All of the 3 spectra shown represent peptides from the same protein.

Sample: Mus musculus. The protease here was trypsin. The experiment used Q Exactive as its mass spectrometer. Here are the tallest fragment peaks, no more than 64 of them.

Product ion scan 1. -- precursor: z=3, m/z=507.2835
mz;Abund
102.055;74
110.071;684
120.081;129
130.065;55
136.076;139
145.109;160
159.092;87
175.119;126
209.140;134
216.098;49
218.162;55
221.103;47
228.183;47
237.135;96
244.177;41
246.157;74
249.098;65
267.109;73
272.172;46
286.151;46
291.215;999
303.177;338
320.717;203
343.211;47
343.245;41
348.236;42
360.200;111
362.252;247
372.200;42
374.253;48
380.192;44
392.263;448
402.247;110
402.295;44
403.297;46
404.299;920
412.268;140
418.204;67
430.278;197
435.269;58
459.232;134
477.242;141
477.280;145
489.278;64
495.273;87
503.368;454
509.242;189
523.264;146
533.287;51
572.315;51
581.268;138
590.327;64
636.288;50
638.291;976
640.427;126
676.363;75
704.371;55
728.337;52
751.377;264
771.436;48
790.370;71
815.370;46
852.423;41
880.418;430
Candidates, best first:
- [+144.1021]-TNYDIEHVIK[+144.1021] (prob. 0.99)
Fragment ions: y1 (291.215), y2 (404.299), y3 (503.368), y4 (640.427), y4++ (320.717), b1 (246.157), b2 (360.200), b3 (523.264), b4 (638.291), b5 (751.377), b6 (880.418), b7++ (509.242), y8-NH3++ (572.315), a1 (218.162), a3 (495.273), a6 (852.423), internal-HV-CO (209.140), internal-HV (237.135), internal-EH-H2O (249.098), internal-EH (267.109), internal-IEH (380.192), imm E (102.055), imm H (110.071), imm Y (136.076), cleaved tag (145.109)

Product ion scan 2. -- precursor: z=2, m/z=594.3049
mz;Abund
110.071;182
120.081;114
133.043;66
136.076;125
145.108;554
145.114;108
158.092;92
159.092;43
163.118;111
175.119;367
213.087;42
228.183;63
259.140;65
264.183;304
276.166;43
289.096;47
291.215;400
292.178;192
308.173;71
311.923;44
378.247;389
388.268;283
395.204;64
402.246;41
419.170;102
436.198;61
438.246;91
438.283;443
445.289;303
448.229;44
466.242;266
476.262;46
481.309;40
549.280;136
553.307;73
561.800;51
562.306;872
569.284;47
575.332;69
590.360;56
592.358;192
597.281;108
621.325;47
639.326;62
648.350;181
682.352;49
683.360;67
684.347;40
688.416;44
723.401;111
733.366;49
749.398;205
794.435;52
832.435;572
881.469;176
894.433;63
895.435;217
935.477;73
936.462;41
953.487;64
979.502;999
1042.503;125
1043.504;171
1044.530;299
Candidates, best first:
- [+144.1021]-FM[+15.9949]TVLC[+57.0215]TR (prob. 0.99)
Fragment ions: y1 (175.119), y2 (276.166), y3 (436.198), y4 (549.280), y5 (648.350), y6 (749.398), b1 (292.178), b4 (639.326), y1-NH3 (158.092), y2-NH3 (259.140), y3-NH3 (419.170), y7-CH4SO (832.435), b3-CH4SO (476.262), b4-CH4SO (575.332), b4-H2O (621.325), b5-CH4SO (688.416), b6-H2O (894.433), a1 (264.183), precursor-CH4SO++ (562.306), imm F (120.081), imm C(cam) (133.043), cleaved tag (145.108)

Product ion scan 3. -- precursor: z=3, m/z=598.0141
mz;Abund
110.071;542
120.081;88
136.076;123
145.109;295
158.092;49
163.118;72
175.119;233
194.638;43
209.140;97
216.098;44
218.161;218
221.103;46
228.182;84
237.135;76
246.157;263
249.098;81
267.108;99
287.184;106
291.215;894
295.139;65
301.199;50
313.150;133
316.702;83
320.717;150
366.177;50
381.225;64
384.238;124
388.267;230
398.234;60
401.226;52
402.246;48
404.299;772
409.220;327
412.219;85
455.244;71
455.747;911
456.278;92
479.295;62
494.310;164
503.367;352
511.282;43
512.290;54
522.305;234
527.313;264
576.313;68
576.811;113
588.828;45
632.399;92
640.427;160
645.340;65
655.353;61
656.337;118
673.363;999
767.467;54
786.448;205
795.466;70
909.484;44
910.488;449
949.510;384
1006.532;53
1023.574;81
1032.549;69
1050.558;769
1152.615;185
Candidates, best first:
- [+144.1021]-K[+144.1021]TNYDIEHVIK[+144.1021] (prob. 0.95)
Fragment ions: y1 (291.215), y2 (404.299), y3 (503.367), y4 (640.427), y4++ (320.717), b3 (632.399), b3++ (316.702), b4 (795.466), b4++ (398.234), b5 (910.488), b5++ (455.747), b6 (1023.574), b6++ (512.290), b7 (1152.615), b7++ (576.811), b8++ (645.340), a4 (767.467), internal-HV-CO (209.140), internal-TN (216.098), internal-HV (237.135), internal-EH-H2O (249.098), internal-EH (267.108), internal-EHV (366.177), imm H (110.071), imm Y (136.076), cleaved tag (145.109)

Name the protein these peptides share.
Annexin A6 (Anxa6, P14824).

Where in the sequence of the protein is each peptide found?
FMTVLCTR (547-554), KTNYDIEHVIK (569-579), TNYDIEHVIK (570-579).

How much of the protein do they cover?
19 of its 673 residues (3%).